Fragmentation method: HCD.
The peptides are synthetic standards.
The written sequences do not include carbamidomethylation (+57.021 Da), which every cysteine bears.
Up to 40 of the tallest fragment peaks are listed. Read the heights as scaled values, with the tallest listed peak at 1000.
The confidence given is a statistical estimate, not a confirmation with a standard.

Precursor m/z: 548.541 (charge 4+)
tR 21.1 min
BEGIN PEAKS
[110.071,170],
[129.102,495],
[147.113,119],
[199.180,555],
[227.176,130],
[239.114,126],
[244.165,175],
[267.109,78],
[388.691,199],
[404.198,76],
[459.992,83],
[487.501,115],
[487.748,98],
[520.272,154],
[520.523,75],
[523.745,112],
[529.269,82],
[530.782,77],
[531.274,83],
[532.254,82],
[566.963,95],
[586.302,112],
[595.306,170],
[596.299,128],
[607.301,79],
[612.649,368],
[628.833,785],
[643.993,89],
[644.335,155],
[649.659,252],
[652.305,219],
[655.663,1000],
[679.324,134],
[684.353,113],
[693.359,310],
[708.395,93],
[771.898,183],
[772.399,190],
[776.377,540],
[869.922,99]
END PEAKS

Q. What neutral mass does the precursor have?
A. The neutral mass is 2190.135 Da, from (m/z − 1.00728) × 4.

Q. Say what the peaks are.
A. 110.071 imm. H; 129.102 y_1-H2O; 147.113 y_1; 199.180 a_2; 227.176 b_2; 239.114 internal TH; 244.165 y_2; 267.109 internal EH; 388.691 y_6(2+); 404.198 y_3; 520.272 y_17(4+); 520.523 y_17(4+) 13C; 529.269 y_13(3+); 532.254 y_4; 566.963 y_14(3+); 596.299 y_10(2+); 612.649 y_15(3+); 655.663 y_16(3+); 679.324 y_5; 693.359 y_17(3+); 708.395 b_12(2+); 776.377 y_6

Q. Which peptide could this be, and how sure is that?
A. {"LIEHIRTHTGEKPFQCPK": "99%"}